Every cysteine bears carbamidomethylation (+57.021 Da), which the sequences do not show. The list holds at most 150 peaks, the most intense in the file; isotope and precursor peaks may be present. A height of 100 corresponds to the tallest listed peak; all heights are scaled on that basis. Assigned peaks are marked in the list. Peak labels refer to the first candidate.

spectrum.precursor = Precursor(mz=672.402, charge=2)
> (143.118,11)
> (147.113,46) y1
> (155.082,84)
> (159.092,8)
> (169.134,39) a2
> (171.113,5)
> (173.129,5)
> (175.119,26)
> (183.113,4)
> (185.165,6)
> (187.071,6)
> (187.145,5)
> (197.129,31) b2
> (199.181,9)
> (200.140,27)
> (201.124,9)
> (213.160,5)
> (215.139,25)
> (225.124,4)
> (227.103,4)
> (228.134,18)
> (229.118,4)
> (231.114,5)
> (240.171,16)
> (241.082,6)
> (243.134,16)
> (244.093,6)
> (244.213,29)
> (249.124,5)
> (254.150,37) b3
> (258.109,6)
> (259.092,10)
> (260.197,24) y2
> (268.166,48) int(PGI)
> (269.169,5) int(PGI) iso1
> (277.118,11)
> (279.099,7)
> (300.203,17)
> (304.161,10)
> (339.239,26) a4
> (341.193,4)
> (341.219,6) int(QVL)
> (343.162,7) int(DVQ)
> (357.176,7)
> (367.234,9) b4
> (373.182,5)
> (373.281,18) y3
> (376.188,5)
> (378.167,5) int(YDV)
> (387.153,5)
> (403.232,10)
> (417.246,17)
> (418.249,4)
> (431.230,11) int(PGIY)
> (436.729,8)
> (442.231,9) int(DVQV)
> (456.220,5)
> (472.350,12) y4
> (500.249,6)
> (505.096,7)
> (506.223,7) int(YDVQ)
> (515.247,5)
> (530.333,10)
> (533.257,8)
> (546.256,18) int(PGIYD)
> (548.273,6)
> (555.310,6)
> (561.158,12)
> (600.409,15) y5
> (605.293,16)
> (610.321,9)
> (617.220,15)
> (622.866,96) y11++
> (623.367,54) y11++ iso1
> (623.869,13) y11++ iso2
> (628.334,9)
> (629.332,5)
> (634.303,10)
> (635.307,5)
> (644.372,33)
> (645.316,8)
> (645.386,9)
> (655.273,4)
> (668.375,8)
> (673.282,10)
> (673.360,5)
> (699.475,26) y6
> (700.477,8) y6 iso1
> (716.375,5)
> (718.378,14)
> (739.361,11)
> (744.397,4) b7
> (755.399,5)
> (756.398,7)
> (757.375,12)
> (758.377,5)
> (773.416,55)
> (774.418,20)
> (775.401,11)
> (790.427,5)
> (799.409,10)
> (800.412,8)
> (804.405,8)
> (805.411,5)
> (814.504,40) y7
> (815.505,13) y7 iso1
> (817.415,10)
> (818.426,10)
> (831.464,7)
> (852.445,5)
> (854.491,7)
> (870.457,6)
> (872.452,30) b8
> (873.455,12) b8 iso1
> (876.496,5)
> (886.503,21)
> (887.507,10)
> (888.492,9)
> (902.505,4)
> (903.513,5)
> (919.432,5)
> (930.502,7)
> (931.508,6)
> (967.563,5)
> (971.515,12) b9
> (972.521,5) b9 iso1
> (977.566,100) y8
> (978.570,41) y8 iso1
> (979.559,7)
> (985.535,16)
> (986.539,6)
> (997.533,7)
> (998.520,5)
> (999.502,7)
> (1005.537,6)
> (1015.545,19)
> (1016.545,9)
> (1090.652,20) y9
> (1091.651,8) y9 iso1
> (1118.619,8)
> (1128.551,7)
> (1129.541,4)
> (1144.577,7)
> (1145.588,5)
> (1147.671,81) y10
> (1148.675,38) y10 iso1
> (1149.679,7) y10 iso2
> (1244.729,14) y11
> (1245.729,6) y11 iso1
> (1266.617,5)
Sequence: VPGIYDVQVLLK (prob. 0.99)
PTMs: none | Chemical formula: C64H106N14O17 | Theoretical neutral mass: 1342.7860 Da | Intensity explained: 47% | Neutral mass: 1342.789 Da

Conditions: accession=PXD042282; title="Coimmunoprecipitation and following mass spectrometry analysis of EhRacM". Species sampled: Entamoeba histolytica HM-1:IMSS. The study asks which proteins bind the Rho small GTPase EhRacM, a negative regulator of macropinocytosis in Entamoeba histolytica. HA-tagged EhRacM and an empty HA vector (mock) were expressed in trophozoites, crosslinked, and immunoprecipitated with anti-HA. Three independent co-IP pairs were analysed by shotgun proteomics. DSP crosslinking, anti-HA agarose immunoprecipitation, HA-peptide elution; SP3 cleanup, reduction/alkylation, on-bead trypsin digestion; nanoLC C18 reverse-phase, Orbitrap Fusion Lumos DDA with HCD; Mascot/Scaffold search. Recorded for this sample: strain: HM-1:IMSS; material: trophozoites; genotype: empty vector (pEhEx-HA mock); treatment: DSP crosslinking; medium: BIS medium; extract: anti-HA co-immunoprecipitation eluate. Digestion: trypsin. The spectra were recorded on Orbitrap Fusion Lumos.